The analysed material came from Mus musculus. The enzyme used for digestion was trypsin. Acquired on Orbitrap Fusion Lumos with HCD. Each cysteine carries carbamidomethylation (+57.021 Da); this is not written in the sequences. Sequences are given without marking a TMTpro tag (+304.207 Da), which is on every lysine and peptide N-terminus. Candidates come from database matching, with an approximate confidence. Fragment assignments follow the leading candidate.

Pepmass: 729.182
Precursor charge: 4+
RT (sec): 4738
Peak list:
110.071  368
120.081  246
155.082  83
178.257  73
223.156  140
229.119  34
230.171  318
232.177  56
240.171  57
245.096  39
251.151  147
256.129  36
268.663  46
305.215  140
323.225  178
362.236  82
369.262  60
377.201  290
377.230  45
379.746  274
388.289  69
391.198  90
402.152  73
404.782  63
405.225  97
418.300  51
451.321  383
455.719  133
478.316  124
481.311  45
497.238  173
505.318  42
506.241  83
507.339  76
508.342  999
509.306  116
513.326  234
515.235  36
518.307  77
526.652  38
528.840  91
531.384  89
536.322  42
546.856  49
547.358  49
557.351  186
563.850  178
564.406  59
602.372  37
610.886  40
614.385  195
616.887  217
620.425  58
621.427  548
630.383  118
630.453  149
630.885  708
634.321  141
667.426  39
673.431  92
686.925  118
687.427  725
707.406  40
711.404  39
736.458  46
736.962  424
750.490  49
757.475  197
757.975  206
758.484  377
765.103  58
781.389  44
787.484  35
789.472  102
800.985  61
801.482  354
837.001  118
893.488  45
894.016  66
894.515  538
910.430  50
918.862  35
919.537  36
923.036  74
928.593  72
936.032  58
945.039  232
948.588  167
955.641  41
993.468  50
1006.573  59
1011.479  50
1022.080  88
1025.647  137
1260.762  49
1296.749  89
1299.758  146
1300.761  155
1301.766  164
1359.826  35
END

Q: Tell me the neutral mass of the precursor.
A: Multiplying (m/z − 1.00728) by 4 gives a neutral mass of 2912.699 Da.

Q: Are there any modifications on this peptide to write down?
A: No, there is none to report.

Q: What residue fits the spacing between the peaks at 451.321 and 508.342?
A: The separation is 57.021, consistent with glycine (G) at residue mass 57.021.

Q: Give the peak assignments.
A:
* 451.321 = y_1 +K
* 508.342 = y_2 +G
* 621.427 = y_3 +I
* 758.484 = y_4 +H
* 379.746 = y_4(2+)
* 928.593 = y_6 +GI
* 1025.647 = y_7 +P
* 513.326 = y_7(2+)
* 563.850 = y_8(2+) +T
* 369.262 = b_1(2+) +K
* 404.782 = b_2(2+) +A
* 478.316 = b_3(2+) +F
* 528.840 = b_4(2+) +T
* 557.351 = b_5(2+) +G
* 1260.762 = b_6 +F
* 630.885 = b_6(2+)
* 687.427 = b_7(2+) +I
* 736.962 = b_8(2+) +V
* 801.482 = b_9(2+) +E
* 837.001 = b_10(2+) +A
* 894.515 = b_11(2+) +D
* 945.039 = b_12(2+) +T
* 1022.080 = b_14(2+) +PG
* 765.103 = b_16(3+) +IH
* 936.032 = b_12-H2O(2+)
* 155.082 = internal-PG
* 223.156 = internal-IH-CO
* 229.119 = internal-VE
* 251.151 = internal-IH
* 256.129 = internal-TPG
* 405.225 = internal-PGIH
* 518.307 = internal-PGIHI
* 110.071 = H immonium
* 120.081 = F immonium
* 305.215 = cleaved tag

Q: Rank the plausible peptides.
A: KAFTGFIVEADTPGIHIGK, 0.99

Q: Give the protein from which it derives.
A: Medium-chain specific acyl-CoA dehydrogenase, mitochondrial (Acadm, P45952), residues 217 to 235.

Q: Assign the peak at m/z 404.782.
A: The identity of the m/z 404.782 peak is b_2(2+): the first 2 residues (KA), charge 2+.

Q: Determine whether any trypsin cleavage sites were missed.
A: 1, located after K1.

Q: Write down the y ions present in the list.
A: y1, y2, y3, y4, y6, y7 and y8.